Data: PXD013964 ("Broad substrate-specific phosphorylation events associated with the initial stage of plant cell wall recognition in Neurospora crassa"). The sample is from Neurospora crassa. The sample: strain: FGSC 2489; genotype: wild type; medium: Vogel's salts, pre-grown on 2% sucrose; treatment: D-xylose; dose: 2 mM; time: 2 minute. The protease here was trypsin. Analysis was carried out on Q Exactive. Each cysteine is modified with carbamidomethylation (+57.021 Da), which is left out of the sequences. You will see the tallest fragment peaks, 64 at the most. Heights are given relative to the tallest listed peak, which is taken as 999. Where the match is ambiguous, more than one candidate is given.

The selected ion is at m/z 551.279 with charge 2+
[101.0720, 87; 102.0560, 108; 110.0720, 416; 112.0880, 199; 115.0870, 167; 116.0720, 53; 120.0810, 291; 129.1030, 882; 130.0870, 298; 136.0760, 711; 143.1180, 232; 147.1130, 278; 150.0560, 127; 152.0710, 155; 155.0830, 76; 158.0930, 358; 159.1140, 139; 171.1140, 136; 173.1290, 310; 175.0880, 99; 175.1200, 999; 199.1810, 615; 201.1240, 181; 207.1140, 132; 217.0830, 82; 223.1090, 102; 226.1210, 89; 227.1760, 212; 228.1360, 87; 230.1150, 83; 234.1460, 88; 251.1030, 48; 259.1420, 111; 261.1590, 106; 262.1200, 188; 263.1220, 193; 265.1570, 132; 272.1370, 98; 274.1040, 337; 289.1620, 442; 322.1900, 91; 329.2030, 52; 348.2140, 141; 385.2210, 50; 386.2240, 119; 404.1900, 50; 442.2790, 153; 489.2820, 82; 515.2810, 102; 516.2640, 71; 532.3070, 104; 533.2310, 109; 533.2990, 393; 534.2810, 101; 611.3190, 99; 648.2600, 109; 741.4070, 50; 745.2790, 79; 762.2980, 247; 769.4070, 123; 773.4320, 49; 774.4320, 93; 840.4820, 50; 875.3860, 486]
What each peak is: {"Imm-E": 102.0560, "Imm-R-NH3": 112.0880, "y1-NH3": 158.0930, "y1": 175.1200, "a2": 199.1810, "b2": 227.1760, "y2-NH3": 272.1370, "y2": 289.1620, "y3": 404.1900, "y4": 533.2310, "y5": 648.2600, "y6-NH3": 745.2790, "y6": 762.2980, "y7": 875.3860}
Top candidate: IIINDEDNR 99%
Share of listed intensity explained: 33% | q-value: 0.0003 | Protein match: Disulfide isomerase (NCU06344, Q7S9W2) | Position in protein: 677-685 | Species: Neurospora crassa | Order taken from the database: none